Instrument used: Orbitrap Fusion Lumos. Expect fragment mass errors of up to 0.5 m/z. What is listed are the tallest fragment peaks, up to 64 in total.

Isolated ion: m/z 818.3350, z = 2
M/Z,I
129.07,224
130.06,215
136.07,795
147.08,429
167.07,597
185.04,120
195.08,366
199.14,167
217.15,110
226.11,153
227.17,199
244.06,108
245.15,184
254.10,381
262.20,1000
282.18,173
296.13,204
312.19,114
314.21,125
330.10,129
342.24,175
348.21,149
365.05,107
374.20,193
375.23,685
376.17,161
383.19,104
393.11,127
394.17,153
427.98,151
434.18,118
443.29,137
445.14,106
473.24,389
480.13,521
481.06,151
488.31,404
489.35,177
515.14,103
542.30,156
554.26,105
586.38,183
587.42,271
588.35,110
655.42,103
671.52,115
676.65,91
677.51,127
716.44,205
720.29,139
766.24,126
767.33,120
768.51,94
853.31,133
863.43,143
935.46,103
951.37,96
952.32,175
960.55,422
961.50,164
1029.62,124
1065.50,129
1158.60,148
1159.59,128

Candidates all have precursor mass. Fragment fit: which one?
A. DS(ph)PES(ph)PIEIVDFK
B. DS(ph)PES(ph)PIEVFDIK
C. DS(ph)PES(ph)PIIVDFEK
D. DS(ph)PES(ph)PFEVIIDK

Option D.

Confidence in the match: 0.99
Ion assignments: 129.07: y1-H2O+; 147.08: y1+; 185.04: b2-H3PO4+; 245.15: y2-NH3+; 262.20: y2+; 282.18: b3-H3PO4+; 375.23: y3+; 376.17: y3+ 13C; 488.31: y4+; 489.35: y4+ 13C; 587.42: y5+; 588.35: y5+ 13C; 677.51: y11++; 716.44: y6+; 863.43: y7+; 951.37: b8-H3PO4+; 960.55: y8+; 961.50: y8+ 13C; 1029.62: y9-H3PO4+; 1158.60: y10-H3PO4+; 1159.59: y10-H3PO4+ 13C